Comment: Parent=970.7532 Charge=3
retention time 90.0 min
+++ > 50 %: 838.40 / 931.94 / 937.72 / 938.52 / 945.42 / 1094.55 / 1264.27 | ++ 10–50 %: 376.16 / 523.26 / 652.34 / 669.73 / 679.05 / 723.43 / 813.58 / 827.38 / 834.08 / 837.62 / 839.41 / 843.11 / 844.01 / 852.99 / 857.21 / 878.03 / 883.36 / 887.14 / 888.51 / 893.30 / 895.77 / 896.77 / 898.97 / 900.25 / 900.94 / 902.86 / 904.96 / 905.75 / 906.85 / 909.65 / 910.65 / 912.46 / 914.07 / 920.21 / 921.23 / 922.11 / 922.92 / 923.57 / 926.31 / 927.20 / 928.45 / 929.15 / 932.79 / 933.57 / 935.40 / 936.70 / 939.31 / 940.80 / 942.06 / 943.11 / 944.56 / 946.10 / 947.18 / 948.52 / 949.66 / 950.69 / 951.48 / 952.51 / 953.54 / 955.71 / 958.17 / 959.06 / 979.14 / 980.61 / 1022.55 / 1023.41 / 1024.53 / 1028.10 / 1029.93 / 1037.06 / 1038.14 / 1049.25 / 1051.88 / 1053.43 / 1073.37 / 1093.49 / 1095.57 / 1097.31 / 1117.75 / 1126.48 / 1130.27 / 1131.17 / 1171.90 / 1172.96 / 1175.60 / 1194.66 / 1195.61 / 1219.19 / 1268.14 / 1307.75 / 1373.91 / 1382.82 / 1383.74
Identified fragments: y3 376.16, y4 523.26, y5 652.34, y6 723.43, y7 838.40, y8 951.48, y9 1022.55, y10 1093.49, y25+++ 898.97, b16++ 852.99, b17++ 909.65, b19++ 980.61, b20++ 1037.06, b21++ 1094.55, b23++ 1194.66, b24++ 1268.14, b26++ 1382.82, y23+++ or y15-H2O++ 837.62, b22++ or b11-H2O 1130.27, parent-H3PO4+++ 938.52, y7 isotope 839.41, y9 isotope 1023.41
Top hit: SEPSS(+79.97)PDHGSSAIEQDLAALDAEM(+15.99)TQK
How sure: 50%
Other candidates: S(+79.97)EPSSPDHGSSAIEQDLAALDAEM(+15.99)TQK (confidence 20%); SEPS(+79.97)SPDHGSSAIEQDLAALDAEM(+15.99)TQK (confidence 15%); other (confidence 15%)
Precursor neutral mass: 2909.238 Da

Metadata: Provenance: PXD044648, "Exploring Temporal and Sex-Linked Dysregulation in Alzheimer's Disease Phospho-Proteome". The sample was sourced from Mus musculus. The protease used was trypsin. Spectra from LTQ Orbitrap Elite, fragmentation method CID. The fragment scans are low resolution (about ±0.5 m/z).